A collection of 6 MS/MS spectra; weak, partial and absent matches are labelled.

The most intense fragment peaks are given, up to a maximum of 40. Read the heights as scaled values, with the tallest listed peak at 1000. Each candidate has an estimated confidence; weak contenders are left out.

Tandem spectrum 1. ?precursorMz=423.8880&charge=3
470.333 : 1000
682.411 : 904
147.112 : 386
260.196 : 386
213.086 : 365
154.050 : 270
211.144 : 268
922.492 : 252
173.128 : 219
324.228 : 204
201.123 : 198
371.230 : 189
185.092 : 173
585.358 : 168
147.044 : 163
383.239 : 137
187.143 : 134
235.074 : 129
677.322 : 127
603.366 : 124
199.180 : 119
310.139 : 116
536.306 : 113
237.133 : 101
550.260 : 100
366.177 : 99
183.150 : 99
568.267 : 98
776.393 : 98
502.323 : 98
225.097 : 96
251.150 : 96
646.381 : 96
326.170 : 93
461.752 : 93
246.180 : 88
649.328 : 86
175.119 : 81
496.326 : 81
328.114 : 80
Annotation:
147.11,y1
173.13,a2
201.12,b2
246.18,y2
383.24,y3
461.75,y8 2+
496.33,y4
922.49,y8
What it could be:
1. ISM[+15.9949]PDVDLHVK	0.99
Modifications: oxidation on M3
Bonds covered: 6 of 10
Precursor neutral mass: 1268.642 Da

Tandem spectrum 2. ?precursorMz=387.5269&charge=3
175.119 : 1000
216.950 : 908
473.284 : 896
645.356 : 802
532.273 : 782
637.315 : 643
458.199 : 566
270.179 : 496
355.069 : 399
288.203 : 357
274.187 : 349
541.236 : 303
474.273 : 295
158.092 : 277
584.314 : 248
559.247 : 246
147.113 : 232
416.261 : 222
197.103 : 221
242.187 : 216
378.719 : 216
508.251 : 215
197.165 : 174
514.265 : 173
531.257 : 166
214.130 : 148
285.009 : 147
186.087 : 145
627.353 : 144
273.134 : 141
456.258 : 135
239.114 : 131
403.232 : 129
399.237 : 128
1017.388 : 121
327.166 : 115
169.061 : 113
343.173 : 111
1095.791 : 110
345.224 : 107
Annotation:
158.09,y1-NH3
175.12,y1
197.10,b2-NH3
214.13,b2
288.20,y2
343.17,b3
399.24,y3-NH3
416.26,y3
456.26,y4-NH3
458.20,b4
473.28,y4
531.26,a5
541.24,b5-H2O
559.25,b5
584.31,y5-H2O
What it could be:
1. GREDTEGQIR	0.99
Modifications: none
Bonds covered: 8 of 9
Precursor neutral mass: 1159.559 Da

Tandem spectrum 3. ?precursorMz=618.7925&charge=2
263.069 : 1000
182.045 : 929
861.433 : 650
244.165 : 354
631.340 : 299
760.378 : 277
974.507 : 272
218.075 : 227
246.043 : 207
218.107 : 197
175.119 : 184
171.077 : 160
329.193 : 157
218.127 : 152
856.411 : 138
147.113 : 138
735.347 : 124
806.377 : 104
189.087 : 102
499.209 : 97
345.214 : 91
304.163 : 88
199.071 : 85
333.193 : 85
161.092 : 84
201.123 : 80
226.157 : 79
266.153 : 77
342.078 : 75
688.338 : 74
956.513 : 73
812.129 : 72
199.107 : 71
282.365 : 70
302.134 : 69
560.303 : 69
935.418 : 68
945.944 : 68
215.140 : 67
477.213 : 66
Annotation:
147.11,y1
199.07,b2-CH4SO
199.11,int. TP
215.14,int. IT
226.16,y2-H2O
244.17,y2
263.07,b2
302.13,int. TEA
345.21,y3
560.30,y5
631.34,y6
760.38,y7
861.43,y8
956.51,y9-H2O
974.51,y9
What it could be:
1. DM[+15.9949]ITEASQTPK	0.99
Modifications: oxidation on M2
Bonds covered: 8 of 10
Precursor neutral mass: 1235.570 Da

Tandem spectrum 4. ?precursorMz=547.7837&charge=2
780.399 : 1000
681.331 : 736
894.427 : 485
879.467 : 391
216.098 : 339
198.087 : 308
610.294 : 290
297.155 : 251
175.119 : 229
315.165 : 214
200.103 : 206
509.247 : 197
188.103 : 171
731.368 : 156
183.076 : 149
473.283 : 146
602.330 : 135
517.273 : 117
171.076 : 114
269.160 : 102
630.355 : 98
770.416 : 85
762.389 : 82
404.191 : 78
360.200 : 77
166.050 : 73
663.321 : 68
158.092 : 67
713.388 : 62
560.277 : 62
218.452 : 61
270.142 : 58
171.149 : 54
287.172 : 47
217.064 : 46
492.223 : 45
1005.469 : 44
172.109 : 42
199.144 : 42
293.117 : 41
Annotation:
158.09,y1-NH3
171.15,int. VV-CO
175.12,y1
188.10,a2
198.09,b2-H2O
199.14,int. VV
216.10,b2
287.17,a3
297.16,b3-H2O
315.17,b3
492.22,y5-NH3
509.25,y5
610.29,y6
663.32,y7-H2O
681.33,y7
762.39,y8-H2O
780.40,y8
879.47,y9
What it could be:
1. NTVVATGGYGR	0.99
Modifications: none
Bonds covered: 6 of 10
Precursor neutral mass: 1093.553 Da

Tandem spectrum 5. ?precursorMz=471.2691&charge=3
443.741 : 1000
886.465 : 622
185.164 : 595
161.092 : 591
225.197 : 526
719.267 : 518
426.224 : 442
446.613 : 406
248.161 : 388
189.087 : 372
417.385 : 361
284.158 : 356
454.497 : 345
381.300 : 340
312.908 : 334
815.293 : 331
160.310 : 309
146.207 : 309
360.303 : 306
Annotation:
248.16,y2
What it could be:
1. ASGIYYVPKGKTK	0.60
Precursor neutral mass: 1410.785 Da

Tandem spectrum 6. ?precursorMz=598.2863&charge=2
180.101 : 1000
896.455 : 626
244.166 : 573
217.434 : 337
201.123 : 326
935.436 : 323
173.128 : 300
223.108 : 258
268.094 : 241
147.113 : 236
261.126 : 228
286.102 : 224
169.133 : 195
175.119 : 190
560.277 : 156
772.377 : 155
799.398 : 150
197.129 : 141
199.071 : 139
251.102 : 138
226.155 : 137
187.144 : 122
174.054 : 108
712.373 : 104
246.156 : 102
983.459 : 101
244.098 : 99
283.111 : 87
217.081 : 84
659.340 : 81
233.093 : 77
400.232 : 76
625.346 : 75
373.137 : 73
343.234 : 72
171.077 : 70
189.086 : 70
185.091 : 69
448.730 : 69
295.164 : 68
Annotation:
147.11,y1
197.13,b2-CH4SO
226.16,y2-H2O
244.17,y2
261.13,b2
343.23,y3
373.14,int. QED
772.38,y7
935.44,y8
What it could be:
1. LM[+15.9949]YGQEDVPK	0.99
Modifications: oxidation on M2
Bonds covered: 5 of 9
Precursor neutral mass: 1194.558 Da

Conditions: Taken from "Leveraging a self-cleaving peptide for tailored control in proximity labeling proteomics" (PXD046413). Origin (species): Homo sapiens. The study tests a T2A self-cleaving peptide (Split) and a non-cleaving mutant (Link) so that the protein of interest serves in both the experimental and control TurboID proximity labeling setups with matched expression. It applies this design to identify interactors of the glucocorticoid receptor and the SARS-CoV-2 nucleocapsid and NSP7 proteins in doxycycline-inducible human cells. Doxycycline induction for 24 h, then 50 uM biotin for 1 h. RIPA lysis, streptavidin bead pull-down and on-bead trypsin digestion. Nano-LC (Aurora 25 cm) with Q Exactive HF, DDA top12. For digestion, trypsin was used. Instrument for these spectra: Q Exactive HF. Multiply charged fragments may be listed at their singly charged m/z, since the data were charge-deconvoluted.